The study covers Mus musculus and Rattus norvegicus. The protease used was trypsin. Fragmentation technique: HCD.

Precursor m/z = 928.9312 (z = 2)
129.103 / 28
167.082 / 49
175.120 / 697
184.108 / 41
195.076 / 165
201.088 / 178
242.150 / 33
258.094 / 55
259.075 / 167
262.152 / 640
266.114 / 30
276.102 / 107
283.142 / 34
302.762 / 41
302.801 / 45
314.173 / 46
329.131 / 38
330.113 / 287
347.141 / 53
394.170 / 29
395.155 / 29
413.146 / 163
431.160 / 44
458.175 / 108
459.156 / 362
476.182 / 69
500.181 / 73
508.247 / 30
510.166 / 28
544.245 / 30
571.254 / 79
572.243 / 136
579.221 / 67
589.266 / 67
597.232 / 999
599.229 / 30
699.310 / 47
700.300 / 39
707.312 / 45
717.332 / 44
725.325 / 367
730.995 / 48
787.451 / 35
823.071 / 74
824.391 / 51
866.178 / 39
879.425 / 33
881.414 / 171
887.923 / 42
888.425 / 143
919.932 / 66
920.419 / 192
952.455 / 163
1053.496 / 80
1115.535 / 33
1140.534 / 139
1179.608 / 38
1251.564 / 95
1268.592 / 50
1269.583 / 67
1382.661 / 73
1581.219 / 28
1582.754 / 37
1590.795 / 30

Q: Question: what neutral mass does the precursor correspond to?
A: M = (m/z − 1.00728) × 2 = 1855.848 Da.

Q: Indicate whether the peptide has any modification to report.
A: Modified: yes (oxidation on M2 and trioxidation on C15).

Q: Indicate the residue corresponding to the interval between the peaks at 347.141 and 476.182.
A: gap=129.041; residue=glutamate (E); residue mass=129.043

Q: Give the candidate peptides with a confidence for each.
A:
1. QM[+15.9949]AEIQSTAGVKPSC[+47.9847]SR | strong, 90%

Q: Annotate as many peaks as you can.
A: y1 (175.120) | y2 (262.152) | y3 (413.146) | y4 (500.181) | y5 (597.232) | y6 (725.325) | y7 (824.391) | y8 (881.414) | y9 (952.455) | y10 (1053.496) | y11 (1140.534) | y12 (1268.592) | b2 (276.102) | b3 (347.141) | b4 (476.182) | b5 (589.266) | b6 (717.332) | y5-H2O (579.221) | y6-H2O (707.312) | y12-NH3 (1251.564) | b2-H2O (258.094) | b2-NH3 (259.075) | b3-CH4SO (283.142) | b3-H2O (329.131) | b3-NH3 (330.113) | b4-H2O (458.175) | b4-NH3 (459.156) | b5-H2O (571.254) | b5-NH3 (572.243) | b6-H2O (699.310) | b6-NH3 (700.300) | p-H2O²⁺ (919.932) | p-NH3²⁺ (920.419) | internal AE (201.088) | internal IQ (242.150) | internal AEI (314.173)

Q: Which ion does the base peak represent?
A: m/z 597.232 corresponds to y5, i.e. the last 5 residues (PSCSR), charge 1+.

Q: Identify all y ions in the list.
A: y1, y2, y3, y4, y5, y6, y7, y8, y9, y10, y11 and y12.

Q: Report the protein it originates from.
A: Neurexin-1 (Nrxn1, Q63372, Rattus norvegicus), residues 681 to 697 (not unique: other genes encoding it, 1).

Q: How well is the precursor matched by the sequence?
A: The calculated m/z equals 928.9275; accordingly, the error equals +4.0 ppm.